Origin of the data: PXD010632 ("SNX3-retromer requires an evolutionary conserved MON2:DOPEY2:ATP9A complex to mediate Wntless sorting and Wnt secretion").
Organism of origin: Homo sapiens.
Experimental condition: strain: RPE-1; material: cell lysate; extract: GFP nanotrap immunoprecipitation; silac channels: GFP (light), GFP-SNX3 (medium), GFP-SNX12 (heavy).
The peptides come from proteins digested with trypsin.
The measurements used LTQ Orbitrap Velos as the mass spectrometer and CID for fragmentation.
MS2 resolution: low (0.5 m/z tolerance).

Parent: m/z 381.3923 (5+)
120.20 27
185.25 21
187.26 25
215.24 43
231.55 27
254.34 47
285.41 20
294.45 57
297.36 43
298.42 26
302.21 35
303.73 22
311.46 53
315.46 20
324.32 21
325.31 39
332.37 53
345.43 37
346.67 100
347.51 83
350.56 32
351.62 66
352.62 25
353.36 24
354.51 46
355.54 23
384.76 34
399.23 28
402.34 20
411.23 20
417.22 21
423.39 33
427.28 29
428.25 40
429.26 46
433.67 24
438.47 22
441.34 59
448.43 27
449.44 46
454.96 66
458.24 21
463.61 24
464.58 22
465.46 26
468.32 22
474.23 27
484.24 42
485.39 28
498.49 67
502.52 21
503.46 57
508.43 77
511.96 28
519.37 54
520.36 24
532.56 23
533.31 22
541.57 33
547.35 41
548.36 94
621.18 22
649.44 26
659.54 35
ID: HC[Carbamidomethyl]ADHFLNSEHK[Label:2H(4)]EIR[Label:13C(6)] (confidence 99%)
PTMs: carbamidomethylation on C2, a SILAC label on K12 and a heavy SILAC label on R15; Explained intensity: 20%; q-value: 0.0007; Organism: Homo sapiens; Observed mass: 1901.925 Da; Residues the ladder does not order: H1-A3, S9-K12, E13-R15
Assignments:
120.20 27 immonium F
185.25 21 b3^2
187.26 25 unknown
215.24 43 unknown
231.55 27 unknown
254.34 47 unknown
285.41 20 unknown
294.45 57 y2 or b7^3
297.36 43 unknown
298.42 26 unknown
302.21 35 unknown
303.73 22 y7^3
311.46 53 unknown
315.46 20 unknown
324.32 21 unknown
325.31 39 unknown
332.37 53 unknown
345.43 37 unknown
346.67 100 unknown
347.51 83 unknown
350.56 32 unknown
351.62 66 unknown
352.62 25 unknown
353.36 24 unknown
354.51 46 unknown
355.54 23 unknown
384.76 34 b6^2
399.23 28 unknown
402.34 20 unknown
411.23 20 unknown
417.22 21 unknown
423.39 33 y3
427.28 29 unknown
428.25 40 unknown
429.26 46 unknown
433.67 24 unknown
438.47 22 unknown
441.34 59 b7^2
448.43 27 unknown
449.44 46 unknown
454.96 66 y7^2
458.24 21 unknown
463.61 24 unknown
464.58 22 unknown
465.46 26 unknown
468.32 22 unknown
474.23 27 unknown
484.24 42 b4
485.39 28 unknown
498.49 67 b8^2
502.52 21 unknown
503.46 57 unknown
508.43 77 unknown
511.96 28 y8^2
519.37 54 unknown
520.36 24 unknown
532.56 23 unknown
533.31 22 unknown
541.57 33 unknown
547.35 41 unknown
548.36 94 unknown
621.18 22 b5
649.44 26 unknown
659.54 35 unknown